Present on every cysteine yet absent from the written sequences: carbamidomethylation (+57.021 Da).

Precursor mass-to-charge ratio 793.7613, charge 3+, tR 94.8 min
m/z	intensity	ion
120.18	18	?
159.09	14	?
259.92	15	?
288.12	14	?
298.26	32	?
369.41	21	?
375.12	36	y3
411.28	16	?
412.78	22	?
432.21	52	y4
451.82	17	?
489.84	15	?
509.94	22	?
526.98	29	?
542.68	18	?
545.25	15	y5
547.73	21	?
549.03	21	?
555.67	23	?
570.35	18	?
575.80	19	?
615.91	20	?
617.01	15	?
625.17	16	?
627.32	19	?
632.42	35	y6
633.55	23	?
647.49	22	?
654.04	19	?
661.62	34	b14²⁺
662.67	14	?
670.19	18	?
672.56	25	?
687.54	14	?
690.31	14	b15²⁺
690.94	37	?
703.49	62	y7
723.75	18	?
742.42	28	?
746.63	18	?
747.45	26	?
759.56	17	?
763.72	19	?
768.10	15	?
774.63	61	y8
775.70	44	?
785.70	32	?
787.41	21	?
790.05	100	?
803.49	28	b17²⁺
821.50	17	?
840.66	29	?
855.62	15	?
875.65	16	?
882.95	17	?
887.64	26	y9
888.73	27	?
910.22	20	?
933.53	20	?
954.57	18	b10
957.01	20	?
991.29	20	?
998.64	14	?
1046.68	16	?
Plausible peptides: {"GADTGRPDLAPEAAGLLAASLGLSR": 0.90}
PTMs: none
Calculated monoisotopic mass: 2378.2554 Da
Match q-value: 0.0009
Precursor neutral mass: 2378.262 Da
Order not shown by the fragments: G1-A10, P11-A14, L23-R25

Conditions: Organism(s): Methylorubrum extorquens PA1. Sample details: strain: PA1; material: bacterial cells. Proteins were proteolysed with trypsin. Spectra were acquired by HCD fragmentation; the instrument was Orbitrap Fusion. Fragment masses are of low resolution, good to about 0.5 m/z.